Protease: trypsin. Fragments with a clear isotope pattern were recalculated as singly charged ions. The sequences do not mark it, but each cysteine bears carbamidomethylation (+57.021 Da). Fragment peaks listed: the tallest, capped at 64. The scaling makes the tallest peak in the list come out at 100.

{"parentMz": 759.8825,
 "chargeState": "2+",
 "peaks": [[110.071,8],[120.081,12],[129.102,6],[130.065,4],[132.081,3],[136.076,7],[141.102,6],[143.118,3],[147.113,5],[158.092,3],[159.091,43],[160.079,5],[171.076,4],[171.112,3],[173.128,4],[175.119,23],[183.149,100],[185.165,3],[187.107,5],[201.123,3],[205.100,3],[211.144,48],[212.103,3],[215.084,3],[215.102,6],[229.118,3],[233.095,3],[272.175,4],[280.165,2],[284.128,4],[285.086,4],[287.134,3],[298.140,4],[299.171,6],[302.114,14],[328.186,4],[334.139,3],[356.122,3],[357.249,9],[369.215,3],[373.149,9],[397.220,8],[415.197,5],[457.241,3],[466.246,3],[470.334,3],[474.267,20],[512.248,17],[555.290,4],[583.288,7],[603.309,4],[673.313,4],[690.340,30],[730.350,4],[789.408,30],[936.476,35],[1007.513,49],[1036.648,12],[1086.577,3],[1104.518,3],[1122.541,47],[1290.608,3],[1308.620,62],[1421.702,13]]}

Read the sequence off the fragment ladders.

The 2+ precursor ion, m/z 759.8825, has neutral mass 1517.750 Da.

The y series goes from the C-terminus, and its starting value is water plus a proton (19.018):
y1 175.119: +156.101 = R
y ion 474.267: +299.148 = a gap, perhaps L/I + W
y ion 603.309: +129.042 = E
y ion 690.340: +87.031 = S
y ion 789.408: +99.068 = V
y ion 936.476: +147.068 = F
y ion 1007.513: +71.037 = A
y ion 1122.541: +115.028 = D
y ion 1308.620: +186.079 = W
y ion 1421.702: +113.082 = L/I
Step from the last y ion to MH+: 97.06 = P

In the b series, reading runs from the N-terminus and begins at a proton (1.007):
b2 211.144: +210.137 = a gap, perhaps L/I + P
b3 397.220: +186.076 = W
b4 512.248: +115.028 = D
b5 583.288: +71.040 = A
b6 730.350: +147.062 = F

Together the steps give PLWDAFVSE[299.148 Da]R, with each open stretch written as its mass. Any L could be I.

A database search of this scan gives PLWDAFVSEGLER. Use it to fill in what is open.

GLE accounts for the 299.148 gap (calc. 299.148).
Whole peptide: calculated 1517.751 Da, measured 1517.750.

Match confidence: 0.99
Peaks accounted for: 175.12 -> y1 | 474.27 -> y4 | 603.31 -> y5 | 690.34 -> y6 | 789.41 -> y7 | 936.48 -> y8 | 1007.51 -> y9 | 1122.54 -> y10 | 1308.62 -> y11 | 1421.70 -> y12 | 211.14 -> b2 | 397.22 -> b3 | 512.25 -> b4 | 583.29 -> b5 | 730.35 -> b6 | 158.09 -> y1-NH3 | 287.13 -> y2-NH3 | 457.24 -> y4-NH3 | 673.31 -> y6-NH3 | 1290.61 -> y11-H2O | 183.15 -> a2 | 555.29 -> a5 | 143.12 -> internal GL-CO | 171.11 -> internal GL | 187.11 -> internal VS | 302.11 -> internal WD | 334.14 -> internal DAF | 373.15 -> internal WDA | 415.20 -> internal LWD | 120.08 -> imm(F) | 159.09 -> imm(W)